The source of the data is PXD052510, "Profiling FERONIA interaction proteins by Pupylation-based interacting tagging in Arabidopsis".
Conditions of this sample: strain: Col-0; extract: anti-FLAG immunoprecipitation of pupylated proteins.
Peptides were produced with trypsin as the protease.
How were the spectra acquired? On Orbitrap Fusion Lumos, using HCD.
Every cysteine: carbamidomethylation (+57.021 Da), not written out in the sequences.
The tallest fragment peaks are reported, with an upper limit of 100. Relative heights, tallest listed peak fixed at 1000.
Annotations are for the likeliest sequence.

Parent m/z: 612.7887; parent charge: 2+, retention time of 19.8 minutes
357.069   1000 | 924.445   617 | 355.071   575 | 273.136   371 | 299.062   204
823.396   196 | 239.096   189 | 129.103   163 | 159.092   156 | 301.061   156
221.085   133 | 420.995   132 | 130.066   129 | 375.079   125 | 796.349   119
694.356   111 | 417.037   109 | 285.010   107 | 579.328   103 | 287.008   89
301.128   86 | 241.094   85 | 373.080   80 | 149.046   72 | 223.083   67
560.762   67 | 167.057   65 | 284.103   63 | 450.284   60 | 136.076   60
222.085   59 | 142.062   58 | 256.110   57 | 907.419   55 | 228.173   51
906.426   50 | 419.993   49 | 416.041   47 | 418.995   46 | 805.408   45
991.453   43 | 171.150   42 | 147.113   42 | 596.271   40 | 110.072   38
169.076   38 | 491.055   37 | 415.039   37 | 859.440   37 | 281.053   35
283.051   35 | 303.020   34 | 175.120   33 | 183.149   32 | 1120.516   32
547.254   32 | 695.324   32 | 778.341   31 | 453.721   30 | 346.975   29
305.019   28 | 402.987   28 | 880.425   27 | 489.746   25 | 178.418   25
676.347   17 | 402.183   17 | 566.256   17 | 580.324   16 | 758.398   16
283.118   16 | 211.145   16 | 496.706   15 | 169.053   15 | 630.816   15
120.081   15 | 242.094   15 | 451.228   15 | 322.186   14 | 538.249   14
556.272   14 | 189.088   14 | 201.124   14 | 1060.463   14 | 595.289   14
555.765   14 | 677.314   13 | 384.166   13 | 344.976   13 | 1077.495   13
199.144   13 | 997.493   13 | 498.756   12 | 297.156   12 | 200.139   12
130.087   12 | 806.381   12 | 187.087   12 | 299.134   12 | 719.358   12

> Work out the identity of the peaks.
147.113 → y1
450.284 → y3
579.328 → y4
694.356 → y5
823.396 → y6
924.445 → y7
555.765 → y8^2
301.128 → b2
402.183 → b3
129.103 → y1-H2O
130.087 → y1-NH3
676.347 → y5-H2O
906.426 → y7-H2O
907.419 → y7-NH3
453.721 → y7-H2O^2
547.254 → y8-NH3^2
283.118 → b2-H2O
284.103 → b2-NH3
384.166 → b3-H2O
1060.463 → b8-H2O
273.136 → a2
120.081 → imm(F)
159.092 → imm(W)
556.272 → y8^2+i

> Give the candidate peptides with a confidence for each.
NWTEDEFRK
Match probability: 0.99